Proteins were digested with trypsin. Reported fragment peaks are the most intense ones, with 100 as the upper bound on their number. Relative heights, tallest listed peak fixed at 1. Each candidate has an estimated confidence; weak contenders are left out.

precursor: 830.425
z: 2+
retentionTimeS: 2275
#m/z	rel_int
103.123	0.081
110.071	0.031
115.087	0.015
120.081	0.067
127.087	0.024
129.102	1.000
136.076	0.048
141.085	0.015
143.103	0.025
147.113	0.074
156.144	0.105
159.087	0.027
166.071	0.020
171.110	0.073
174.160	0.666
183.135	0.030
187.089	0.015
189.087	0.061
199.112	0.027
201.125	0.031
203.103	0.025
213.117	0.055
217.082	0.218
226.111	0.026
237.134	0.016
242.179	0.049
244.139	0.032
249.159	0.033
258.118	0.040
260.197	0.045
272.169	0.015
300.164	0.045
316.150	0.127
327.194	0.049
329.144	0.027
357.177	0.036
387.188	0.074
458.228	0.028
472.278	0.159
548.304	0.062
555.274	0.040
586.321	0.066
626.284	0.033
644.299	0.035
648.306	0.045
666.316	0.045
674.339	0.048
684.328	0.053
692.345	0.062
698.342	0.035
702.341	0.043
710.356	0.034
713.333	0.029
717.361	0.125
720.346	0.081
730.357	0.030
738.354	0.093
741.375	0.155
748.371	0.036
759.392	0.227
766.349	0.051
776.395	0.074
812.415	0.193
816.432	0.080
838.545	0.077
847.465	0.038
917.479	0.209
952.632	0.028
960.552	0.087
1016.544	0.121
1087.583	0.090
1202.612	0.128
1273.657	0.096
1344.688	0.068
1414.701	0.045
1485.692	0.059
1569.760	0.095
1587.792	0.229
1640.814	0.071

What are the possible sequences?
SEVAADAVTVMNPDLK
Probability correct: 90%

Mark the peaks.
y1-18 129.102 | b2 217.082 | y8 917.479 | y4 472.278 | y11 1202.612 | b3 316.150 | y6 717.361 | y9 1016.544 | y12 1273.657 | y10 1087.583 | y7 816.432 | y1 147.113 | b4 387.188 | y13 1344.688 | y5 586.321 | a2 189.087 | y2 260.197 | internal-VAAD 357.177 | b7-18 626.284 | b5 458.228 | internal-AADA 329.144

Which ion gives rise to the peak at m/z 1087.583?
At m/z 1087.583 the ion is y10, which denotes the last 10 residues (AVTVMNPDLK), charge 1+.